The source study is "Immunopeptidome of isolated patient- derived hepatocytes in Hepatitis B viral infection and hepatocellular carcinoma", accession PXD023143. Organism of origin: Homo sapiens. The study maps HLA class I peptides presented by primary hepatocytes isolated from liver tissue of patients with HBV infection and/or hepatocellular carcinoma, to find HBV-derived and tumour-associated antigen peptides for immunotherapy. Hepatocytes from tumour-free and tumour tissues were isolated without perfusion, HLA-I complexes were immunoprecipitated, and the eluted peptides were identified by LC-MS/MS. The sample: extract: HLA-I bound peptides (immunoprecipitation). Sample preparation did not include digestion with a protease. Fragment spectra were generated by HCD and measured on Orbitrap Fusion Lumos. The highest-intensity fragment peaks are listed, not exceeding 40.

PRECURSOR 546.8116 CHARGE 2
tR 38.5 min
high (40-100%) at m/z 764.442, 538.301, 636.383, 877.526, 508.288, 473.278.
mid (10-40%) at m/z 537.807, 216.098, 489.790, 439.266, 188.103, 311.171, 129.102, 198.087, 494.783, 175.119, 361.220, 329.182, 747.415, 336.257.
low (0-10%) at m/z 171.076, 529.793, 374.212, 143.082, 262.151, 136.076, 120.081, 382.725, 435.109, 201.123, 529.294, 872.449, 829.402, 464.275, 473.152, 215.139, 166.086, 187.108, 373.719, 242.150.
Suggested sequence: NTIQKFVSR (prob. 99%)
Elemental formula: C48H81N15O14; Theoretical neutral mass: 1091.6087 Da; Precursor error: -0.1 ppm; Bonds covered: 8 of 8; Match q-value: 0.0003; Precursor neutral mass: 1091.609 Da; Order not fixed by the main ion series: none
Interpreted peaks: {"175.119": "y(1)", "262.151": "y(2)", "361.220": "y(3)", "508.288": "y(4)", "636.383": "y(5)", "764.442": "y(6)", "382.725": "y(6)++", "877.526": "y(7)", "439.266": "y(7)++", "489.790": "y(8)++", "216.098": "b(2)", "329.182": "b(3)", "747.415": "y(6)-NH3", "373.719": "y(6)-H2O++", "374.212": "y(6)-NH3++", "198.087": "b(2)-H2O", "311.171": "b(3)-H2O", "188.103": "a(2)", "537.807": "precursor-H2O++", "538.301": "precursor-NH3++", "187.108": "int VS", "215.139": "int TI", "242.150": "int IQ", "120.081": "Imm-F"}